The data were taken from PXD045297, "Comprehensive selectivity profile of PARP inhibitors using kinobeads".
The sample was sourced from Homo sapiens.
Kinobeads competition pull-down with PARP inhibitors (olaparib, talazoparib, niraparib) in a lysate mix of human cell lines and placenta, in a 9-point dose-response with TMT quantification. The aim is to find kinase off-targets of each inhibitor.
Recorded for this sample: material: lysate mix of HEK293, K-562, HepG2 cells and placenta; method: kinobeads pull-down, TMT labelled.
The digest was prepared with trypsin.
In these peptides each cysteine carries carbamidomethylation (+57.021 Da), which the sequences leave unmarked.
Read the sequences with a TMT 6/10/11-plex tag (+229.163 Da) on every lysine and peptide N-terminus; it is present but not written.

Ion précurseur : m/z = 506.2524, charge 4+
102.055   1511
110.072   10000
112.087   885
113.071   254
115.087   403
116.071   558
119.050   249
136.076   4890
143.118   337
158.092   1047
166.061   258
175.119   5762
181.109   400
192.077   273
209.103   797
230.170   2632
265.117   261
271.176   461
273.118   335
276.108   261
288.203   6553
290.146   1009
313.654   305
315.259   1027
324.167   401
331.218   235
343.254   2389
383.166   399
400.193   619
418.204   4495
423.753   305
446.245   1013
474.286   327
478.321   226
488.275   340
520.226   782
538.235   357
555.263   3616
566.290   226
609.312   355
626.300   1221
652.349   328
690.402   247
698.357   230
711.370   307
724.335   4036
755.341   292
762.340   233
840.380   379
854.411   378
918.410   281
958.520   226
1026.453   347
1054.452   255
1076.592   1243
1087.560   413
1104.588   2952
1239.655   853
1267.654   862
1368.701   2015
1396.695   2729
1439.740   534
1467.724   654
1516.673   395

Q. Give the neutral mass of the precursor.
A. Subtract 1.00728 from the m/z and multiply the result by 4: 2020.980 Da.

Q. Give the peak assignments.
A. {"175.12": "y1", "290.15": "y2", "418.20": "y3", "555.26": "y4", "626.30": "y5", "313.65": "y5^2+", "755.34": "y6", "918.41": "y7", "1516.67": "y12", "840.38": "y13^2+", "343.25": "b1", "690.40": "b4", "423.75": "b5^2+", "488.28": "b6^2+", "1104.59": "b7", "1267.65": "b8", "1396.70": "b9", "1467.72": "b10", "158.09": "y1-17", "273.12": "y2-17", "400.19": "y3-18", "538.24": "y4-17", "958.52": "b6-17", "1087.56": "b7-17", "315.26": "a1", "478.32": "a2", "1076.59": "a7", "1239.66": "a8", "1368.70": "a9", "1439.74": "a10", "181.11": "int. AH-28", "209.10": "int. AH", "762.34": "int. PSREEY", "102.06": "imm. E", "110.07": "imm. H", "112.09": "imm. R-17", "136.08": "imm. Y", "230.17": "cleaved tag"}

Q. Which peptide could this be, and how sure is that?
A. IYPSREEYEAHQDR
Reliability: 0.99
Could also be: none close

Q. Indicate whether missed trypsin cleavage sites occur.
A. Missed after R5; count 1.